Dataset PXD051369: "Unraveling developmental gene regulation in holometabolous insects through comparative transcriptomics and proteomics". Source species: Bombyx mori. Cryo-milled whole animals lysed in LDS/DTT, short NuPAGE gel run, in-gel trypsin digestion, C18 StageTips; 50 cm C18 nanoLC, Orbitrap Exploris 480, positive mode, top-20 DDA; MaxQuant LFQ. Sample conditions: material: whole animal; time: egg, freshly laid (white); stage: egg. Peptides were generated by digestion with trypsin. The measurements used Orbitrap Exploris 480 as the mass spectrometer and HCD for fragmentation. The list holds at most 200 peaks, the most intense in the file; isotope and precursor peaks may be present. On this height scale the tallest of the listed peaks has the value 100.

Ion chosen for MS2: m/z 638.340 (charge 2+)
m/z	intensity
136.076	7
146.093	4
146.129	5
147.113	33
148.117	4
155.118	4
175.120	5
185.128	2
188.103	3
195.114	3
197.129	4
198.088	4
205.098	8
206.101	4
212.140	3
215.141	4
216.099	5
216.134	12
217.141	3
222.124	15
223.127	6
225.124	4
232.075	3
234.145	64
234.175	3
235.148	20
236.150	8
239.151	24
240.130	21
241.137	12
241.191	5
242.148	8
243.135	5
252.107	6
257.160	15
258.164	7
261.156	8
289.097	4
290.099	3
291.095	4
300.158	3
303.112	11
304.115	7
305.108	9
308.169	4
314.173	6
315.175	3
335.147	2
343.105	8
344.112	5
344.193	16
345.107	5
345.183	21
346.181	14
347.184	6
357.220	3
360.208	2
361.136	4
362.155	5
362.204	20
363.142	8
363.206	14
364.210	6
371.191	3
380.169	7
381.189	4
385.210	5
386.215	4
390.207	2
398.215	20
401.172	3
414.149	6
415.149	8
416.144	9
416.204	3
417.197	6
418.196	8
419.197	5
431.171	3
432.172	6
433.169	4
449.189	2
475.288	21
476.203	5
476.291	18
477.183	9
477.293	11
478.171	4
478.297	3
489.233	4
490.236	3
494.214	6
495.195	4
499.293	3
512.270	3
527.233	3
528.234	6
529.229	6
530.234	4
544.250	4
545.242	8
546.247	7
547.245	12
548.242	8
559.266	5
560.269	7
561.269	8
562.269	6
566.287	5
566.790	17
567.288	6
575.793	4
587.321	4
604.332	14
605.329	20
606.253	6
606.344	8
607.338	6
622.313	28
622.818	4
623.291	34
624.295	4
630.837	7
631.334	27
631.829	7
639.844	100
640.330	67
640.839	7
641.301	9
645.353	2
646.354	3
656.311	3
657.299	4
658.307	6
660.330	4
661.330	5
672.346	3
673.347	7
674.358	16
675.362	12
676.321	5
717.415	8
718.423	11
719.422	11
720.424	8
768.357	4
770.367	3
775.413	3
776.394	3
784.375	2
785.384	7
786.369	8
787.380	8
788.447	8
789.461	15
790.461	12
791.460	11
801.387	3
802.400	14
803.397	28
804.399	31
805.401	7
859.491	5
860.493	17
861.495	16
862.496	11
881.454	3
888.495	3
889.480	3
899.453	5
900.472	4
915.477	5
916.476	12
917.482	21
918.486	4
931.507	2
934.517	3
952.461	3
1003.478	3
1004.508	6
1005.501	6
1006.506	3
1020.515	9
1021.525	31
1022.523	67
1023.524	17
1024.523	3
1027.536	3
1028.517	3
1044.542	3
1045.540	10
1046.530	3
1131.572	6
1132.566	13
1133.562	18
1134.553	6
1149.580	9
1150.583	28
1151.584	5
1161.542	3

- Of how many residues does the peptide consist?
  11 residues long.

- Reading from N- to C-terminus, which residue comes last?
  Lysine [K].

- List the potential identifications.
  KQC[Carbamidomethyl]AAIEIQSK (prob. 99%)

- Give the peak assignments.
  y1 147.113
y2 234.145
y3 362.204
y4 475.288
y5 604.332
y6 717.415
y7 788.447
y8 859.491
b2 257.160
b3 417.197
b5 559.266
b6 672.346
b7 801.387
y2-H2O 216.134
y3-H2O 344.193
b2-H2O 239.151
b7-NH3 784.375
internal-C[Carbamidomethyl]AA 303.112
internal-AIE 314.173
internal-EIQ 371.191
internal-AAIE 385.210
internal-QC[Carbamidomethyl]AA 431.171
y1 13C 148.117
y2 13C 235.148
internal-AIE 13C 315.175